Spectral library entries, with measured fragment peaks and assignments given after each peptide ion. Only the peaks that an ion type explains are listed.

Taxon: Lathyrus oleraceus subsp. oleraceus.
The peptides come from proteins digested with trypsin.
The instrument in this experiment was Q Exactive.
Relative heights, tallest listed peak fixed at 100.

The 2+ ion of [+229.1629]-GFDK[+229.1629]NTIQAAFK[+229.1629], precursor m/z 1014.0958
230.170,100 "cleaved tag"|549.288,51 "b3"|376.276,36 "y1"|523.344,25 "y2"|1478.911,23 "y9"|
1362.781,21 "b8"|594.382,19 "y3"|665.420,19 "y4"|681.894,16 "b8^2"|1020.590,15 "b5"|
1121.639,13 "b6"|1206.723,11 "a7"|906.551,11 "b4"|793.478,11 "y5"|1234.721,9 "b7"|
406.265,9 "a2"|1093.640,9 "a6"|1103.623,8 "b6-H2O"|717.410,8 "b9^2"|1433.816,8 "b9"|
1007.614,7 "y7"|434.260,6 "b2"|287.192,6 "b1"|1405.826,6 "a9"|561.320,5 "b6^2"|
734.403,5 "int(FDK[+229.1629]N)"|1005.588,5 "precursor-NH3^2"|878.548,5 "a4"|608.860,4 "b7-H2O^2"|259.197,4 "a1"|
552.317,3 "b6-H2O^2"
Certainty: high, 99%